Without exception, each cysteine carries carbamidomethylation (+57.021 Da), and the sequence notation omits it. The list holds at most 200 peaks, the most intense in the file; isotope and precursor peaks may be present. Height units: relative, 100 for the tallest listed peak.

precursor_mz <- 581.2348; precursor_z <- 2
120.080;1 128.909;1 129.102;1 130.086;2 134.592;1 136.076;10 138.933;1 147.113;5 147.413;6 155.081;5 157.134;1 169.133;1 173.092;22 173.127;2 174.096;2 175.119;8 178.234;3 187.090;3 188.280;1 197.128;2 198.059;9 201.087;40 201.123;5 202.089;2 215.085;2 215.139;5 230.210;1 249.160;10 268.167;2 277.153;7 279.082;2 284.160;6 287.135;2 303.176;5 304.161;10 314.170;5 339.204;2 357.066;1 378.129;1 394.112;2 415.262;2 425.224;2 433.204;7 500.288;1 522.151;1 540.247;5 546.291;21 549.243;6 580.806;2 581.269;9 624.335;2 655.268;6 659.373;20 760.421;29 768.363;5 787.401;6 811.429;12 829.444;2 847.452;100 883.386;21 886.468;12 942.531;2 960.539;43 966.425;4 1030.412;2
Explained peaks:
ion	m/z
y1 +K	147.113
y3 +FM	425.224
y4 +D	540.247
y5 +D	655.268
y6 +I	768.363
y7 +D	883.386
y8 +M[Oxidation]	1030.412
b2 +MM[Oxidation]	279.082
b3 +D	394.112
y1-H2O	129.102
y1-NH3	130.086
y8-CH4SO	966.425
b2-CH4SO	215.085
Imm-F	120.080
Proposed sequence: MM[Oxidation]DIDDFMK - 65%; else M[Oxidation]MDIDDFMK - 25%

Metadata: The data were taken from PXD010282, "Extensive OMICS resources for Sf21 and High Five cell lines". Species listed for the study: Spodoptera frugiperda and Trichoplusia ni. Experimental condition: strain: High Five; material: cells; extract: tryptic peptides, high pH reversed-phase prefractionated; method: MaxQuant Andromeda peak list, HCD FTMS. Enzyme used for proteolysis: trypsin. Note that fragments of known charge are reported as if singly charged.